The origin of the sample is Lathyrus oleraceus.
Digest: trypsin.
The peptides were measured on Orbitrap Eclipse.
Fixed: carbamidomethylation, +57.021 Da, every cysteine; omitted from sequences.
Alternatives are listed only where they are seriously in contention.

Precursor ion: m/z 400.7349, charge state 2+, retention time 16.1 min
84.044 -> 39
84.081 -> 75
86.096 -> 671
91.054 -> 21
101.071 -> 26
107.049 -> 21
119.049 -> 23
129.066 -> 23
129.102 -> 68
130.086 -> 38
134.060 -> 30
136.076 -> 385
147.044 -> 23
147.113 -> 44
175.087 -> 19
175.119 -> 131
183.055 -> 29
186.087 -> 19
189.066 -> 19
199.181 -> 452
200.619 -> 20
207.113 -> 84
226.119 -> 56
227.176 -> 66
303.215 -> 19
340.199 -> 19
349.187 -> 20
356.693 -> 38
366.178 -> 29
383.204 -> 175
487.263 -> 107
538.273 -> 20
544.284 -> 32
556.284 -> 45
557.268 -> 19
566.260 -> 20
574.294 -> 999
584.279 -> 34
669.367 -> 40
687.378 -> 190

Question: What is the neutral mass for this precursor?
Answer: 799.455 Da = 2 × (m/z − 1.00728).

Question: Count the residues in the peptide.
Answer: Residue count: 7.

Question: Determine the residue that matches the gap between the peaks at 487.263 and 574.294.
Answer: Delta = 87.031; match: serine (S) (residue mass 87.032).

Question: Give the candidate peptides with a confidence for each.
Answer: LLSSPQR, probability 98%

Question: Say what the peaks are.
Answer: 574.294 = y5; 86.096 = L/I immonium; 199.181 = a2; 687.378 = y6; 383.204 = y3-17; 175.119 = y1; 487.263 = y4; 227.176 = b2; 226.119 = internal PQ; 556.284 = y5-18; 669.367 = y6-18; 84.044 = Q-17 immonium; 101.071 = Q immonium; 557.268 = y5-17